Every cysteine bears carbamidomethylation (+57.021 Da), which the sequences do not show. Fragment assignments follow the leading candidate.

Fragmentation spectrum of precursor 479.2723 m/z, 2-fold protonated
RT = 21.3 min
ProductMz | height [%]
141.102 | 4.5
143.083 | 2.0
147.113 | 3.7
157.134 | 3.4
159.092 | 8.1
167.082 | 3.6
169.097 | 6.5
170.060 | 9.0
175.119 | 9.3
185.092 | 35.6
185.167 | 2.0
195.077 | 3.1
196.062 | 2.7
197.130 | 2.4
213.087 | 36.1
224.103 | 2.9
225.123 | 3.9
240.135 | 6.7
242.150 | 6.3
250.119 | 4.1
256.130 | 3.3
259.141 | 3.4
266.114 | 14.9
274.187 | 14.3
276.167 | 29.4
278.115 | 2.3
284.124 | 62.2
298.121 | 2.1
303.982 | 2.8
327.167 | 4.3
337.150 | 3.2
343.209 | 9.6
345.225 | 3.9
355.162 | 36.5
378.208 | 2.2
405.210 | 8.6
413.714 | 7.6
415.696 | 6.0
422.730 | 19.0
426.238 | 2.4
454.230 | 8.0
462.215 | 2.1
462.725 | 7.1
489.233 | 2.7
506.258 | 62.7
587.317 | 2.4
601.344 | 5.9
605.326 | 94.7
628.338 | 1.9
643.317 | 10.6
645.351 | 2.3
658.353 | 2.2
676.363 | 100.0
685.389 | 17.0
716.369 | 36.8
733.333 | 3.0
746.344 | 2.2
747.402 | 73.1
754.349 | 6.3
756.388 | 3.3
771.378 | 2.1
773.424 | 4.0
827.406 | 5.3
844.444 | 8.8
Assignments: 147.113 [y(1)]; 645.351 [y(5)]; 773.424 [y(6)]; 844.444 [y(7)]; 422.730 [y(7)(2+)]; 628.338 [y(5)-NH3]; 756.388 [y(6)-NH3]; 378.208 [y(6)-H2O(2+)]; 157.134 [a(2)]
Call: LAQQELQK, probability 65%

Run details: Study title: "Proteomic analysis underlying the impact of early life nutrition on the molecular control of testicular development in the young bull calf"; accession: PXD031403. Sample: Bos taurus. Sample conditions: material: testes parenchyma. Protease used: trypsin. The mass spectrometer used was Q Exactive, with HCD as the fragmentation method.